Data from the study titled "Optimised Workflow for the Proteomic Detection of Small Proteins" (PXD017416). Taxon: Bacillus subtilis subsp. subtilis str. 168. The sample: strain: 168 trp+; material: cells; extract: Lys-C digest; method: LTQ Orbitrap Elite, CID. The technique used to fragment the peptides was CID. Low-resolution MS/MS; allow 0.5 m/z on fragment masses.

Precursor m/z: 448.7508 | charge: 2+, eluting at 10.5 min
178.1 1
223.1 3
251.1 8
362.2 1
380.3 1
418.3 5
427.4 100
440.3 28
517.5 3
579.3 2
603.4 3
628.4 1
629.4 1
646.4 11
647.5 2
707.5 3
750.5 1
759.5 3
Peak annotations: y5 517.5; y6 646.4; y7 759.5; b2 251.1; b3 380.3; b6 579.3; b7 750.5; y6-H2O 628.4; b3-H2O 362.2; a2 223.1; y6 M+1 647.5
Leading candidate: HLEAGAK(+43.01)K
Reliability: 45%
Runners-up: HIEAGAK(+43.01)K - 45%
Mass alone cannot separate the I and L versions.